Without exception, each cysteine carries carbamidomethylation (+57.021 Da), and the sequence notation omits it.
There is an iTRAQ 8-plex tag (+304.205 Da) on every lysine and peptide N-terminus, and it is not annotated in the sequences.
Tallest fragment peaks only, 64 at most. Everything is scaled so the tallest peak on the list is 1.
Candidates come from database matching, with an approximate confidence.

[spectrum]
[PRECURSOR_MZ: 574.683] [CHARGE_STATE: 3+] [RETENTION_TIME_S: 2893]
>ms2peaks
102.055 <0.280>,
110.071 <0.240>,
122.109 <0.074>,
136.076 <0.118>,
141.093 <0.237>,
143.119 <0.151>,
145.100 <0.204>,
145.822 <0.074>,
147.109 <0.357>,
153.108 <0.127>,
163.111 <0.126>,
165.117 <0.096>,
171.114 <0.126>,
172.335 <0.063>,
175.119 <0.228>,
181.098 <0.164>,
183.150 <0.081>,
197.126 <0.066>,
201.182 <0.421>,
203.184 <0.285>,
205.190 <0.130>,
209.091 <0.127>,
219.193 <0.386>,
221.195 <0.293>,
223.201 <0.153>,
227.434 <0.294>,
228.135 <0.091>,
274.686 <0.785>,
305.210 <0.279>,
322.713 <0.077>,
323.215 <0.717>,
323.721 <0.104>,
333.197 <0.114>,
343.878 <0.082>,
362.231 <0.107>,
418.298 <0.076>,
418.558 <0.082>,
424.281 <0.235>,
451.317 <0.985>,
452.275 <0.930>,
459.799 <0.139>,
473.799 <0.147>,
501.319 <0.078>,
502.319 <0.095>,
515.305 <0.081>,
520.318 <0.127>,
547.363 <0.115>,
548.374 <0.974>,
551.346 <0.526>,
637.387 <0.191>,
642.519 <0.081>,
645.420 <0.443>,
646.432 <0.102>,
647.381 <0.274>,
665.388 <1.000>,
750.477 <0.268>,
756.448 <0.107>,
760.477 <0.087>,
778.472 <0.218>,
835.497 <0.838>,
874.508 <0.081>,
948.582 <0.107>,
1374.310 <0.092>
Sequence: FVNLGIEPPK [secure]
Modified residues: only the fixed ones; Theoretical neutral mass: 1721.0337 Da; Matched intensity: 60%; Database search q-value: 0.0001; Source protein: 26S proteasome regulatory subunit 7 (PSMC2, A0A8C2XU47); Taxon: Capra hircus; Measured neutral mass: 1721.027 Da
Peak labels:
- 451.317: y1
- 548.374: y2
- 274.686: y2++
- 645.420: y3
- 323.215: y3++
- 452.275: b1
- 551.346: b2
- 665.388: b3
- 778.472: b4
- 835.497: b5
- 948.582: b6
- 756.448: y4-H2O
- 520.318: y7-H2O++
- 647.381: b3-H2O
- 760.477: b4-H2O
- 424.281: a1
- 637.387: a3
- 750.477: a4
- 228.135: internal NL
- 102.055: immonium E
- 305.210: intact tag

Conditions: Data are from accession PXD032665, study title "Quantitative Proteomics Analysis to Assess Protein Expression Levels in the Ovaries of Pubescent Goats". Derived from Capra hircus. The sample: strain: Anhui white goat; material: ovary; itraq mix: prepubertal and pubertal ovaries. The sample was digested using trypsin. Spectra were acquired on Q Exactive HF.